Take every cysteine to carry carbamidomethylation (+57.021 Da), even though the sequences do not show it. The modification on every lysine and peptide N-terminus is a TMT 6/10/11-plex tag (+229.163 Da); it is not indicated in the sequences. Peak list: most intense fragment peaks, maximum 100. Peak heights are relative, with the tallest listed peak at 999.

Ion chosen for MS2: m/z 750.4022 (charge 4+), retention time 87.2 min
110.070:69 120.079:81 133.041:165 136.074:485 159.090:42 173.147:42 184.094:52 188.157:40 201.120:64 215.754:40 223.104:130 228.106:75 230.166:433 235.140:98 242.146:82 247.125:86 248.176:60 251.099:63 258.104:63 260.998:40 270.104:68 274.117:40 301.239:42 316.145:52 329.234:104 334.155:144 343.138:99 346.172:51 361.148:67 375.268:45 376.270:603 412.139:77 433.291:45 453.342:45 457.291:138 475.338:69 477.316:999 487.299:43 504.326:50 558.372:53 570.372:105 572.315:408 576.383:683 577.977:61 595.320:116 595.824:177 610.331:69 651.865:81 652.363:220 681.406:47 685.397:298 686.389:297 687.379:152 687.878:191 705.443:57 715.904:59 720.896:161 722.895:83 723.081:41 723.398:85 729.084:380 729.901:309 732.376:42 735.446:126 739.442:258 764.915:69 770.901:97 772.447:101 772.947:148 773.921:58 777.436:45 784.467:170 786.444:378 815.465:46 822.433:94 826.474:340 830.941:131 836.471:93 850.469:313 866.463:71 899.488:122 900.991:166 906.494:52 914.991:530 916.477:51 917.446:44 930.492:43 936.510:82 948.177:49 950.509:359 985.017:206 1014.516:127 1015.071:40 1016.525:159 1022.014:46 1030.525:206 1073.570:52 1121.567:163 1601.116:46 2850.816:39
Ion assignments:
  477.316 y2
  576.383 y3
  376.270 y1
  914.991 b12++
  136.074 imm Y
  230.166 cleaved tag
  572.315 b3
  786.444 b10++
  950.509 b13++
  826.474 y5
  850.469 b11++
  729.901 b9++
  685.397 b4
  686.389 b8++
  739.442 y4
  1030.525 b14++
  784.467 b5
  133.041 imm C(cam)
  1121.567 b16-H2O++
  720.896 b9-H2O++
  687.379 int. VDDK
  457.291 b2
  223.104 int. SY-CO
  1014.516 b7
  899.488 b6
  329.234 b1
  343.138 int. CLS-H2O
  770.901 y11++
  242.146 int. LQ
  361.148 int. CLS
  201.120 int. SL
  258.104 int. QE
  251.099 int. SY
  558.372 y3-H2O
  1022.014 b14-NH3++
  777.436 b10-H2O++
  301.239 a1
  274.117 int. CL
Proposed sequence: VQDLVDDKSLQEACLSYVTK - confident
Matched intensity: 64%; Precursor neutral mass: 2997.580 Da

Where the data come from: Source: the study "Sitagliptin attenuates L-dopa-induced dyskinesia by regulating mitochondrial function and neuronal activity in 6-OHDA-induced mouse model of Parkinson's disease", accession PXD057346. The sample was sourced from Mus musculus. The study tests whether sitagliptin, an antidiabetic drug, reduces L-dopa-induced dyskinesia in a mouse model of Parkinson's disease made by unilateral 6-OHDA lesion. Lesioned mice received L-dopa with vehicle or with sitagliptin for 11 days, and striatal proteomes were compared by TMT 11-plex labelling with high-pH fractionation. Sample conditions: run type: fraction series; material: striatum; mixed conditions: vehicle + L-dopa and sitagliptin + L-dopa; fraction: fraction 01. For digestion, trypsin was used. Peptides were fragmented with HCD and the spectra were recorded on Orbitrap Exploris 240.